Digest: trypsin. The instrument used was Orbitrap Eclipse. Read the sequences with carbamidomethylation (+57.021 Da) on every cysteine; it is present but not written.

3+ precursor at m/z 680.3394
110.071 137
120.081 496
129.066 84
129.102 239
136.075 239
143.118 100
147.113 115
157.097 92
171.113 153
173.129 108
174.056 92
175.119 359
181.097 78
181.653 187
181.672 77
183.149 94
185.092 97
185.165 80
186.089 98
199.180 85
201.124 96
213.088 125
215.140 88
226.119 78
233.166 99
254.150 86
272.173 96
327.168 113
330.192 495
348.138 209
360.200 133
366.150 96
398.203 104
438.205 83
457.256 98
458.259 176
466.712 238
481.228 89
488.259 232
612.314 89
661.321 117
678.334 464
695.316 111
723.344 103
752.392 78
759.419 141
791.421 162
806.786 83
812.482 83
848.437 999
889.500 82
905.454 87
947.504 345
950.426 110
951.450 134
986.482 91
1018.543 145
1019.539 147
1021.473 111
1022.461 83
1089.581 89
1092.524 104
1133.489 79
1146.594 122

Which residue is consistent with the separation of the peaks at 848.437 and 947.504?
Between the peaks lies a gap of 99.067, matching valine (V), for which the residue mass is 99.068.

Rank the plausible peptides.
1. MSFITDPTGAAVGLW[+3.9949]QANR (90%)

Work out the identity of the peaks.
175.12: y1 | 360.20: y3 | 488.26: y4 | 678.33: y5 | 791.42: y6 | 848.44: y7 | 947.50: y8 | 1018.54: y9 | 1089.58: y10 | 1146.59: y11 | 366.15: b3 | 695.32: b6 | 950.43: b9 | 1021.47: b10 | 1092.52: b11 | 348.14: b3-H2O | 129.07: internal GA | 129.10: internal VG-CO | 143.12: internal AV-CO | 157.10: internal VG | 171.11: internal AV | 185.09: internal DP-CO | 186.09: internal AN | 213.09: internal DP | 215.14: internal IT | 327.17: internal PTGA | 398.20: internal PTGAA | 120.08: immonium F | 1019.54: y9 M+1

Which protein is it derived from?
Putative glyoxylase CFP32 (cfp32, P9WIR3), residues 113 to 131.